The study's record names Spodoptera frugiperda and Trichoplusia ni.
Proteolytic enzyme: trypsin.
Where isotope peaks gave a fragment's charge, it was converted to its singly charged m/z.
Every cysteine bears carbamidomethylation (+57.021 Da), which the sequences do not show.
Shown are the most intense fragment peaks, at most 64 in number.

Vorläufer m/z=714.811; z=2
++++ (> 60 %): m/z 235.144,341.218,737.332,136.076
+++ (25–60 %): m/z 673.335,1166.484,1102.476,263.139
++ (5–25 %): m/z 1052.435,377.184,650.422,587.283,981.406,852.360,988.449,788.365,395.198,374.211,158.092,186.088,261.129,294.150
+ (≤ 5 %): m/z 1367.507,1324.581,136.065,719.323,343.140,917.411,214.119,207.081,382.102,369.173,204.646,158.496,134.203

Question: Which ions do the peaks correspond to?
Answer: 136.076 [imm Y], 158.092 [internal-NA-CO], 186.088 [internal-NA], 214.119 [internal-VN], 235.144 [a2+], 263.139 [b2+], 294.150 [y2+], 369.173 [y6++], 377.184 [b3+], 395.198 [y3+], 673.335 [y6-CH4SO+], 719.323 [y6-H2O+], 737.332 [y6+], 788.365 [y7-CH4SO+], 852.360 [y7+], 917.411 [y8-CH4SO+], 981.406 [y8+], 988.449 [y9-CH4SO+], 1052.435 [y9+], 1166.484 [y10+]

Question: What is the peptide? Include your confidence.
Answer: {"YVNAEDPNMTM[Oxidation]K": "high, 99%"}

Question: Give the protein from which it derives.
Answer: NADH-ubiquinone oxidoreductase subunit 8-like (LOC113494795, A0A7E5VL98, Trichoplusia ni), residues 50 to 61.

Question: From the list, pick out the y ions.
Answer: y2, y3, y6, y7, y8, y9 and y10.

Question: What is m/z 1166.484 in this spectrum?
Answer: The signal at m/z 1166.484 corresponds to y10+, namely the last 10 residues (NAEDPNMTMK), charge 1+.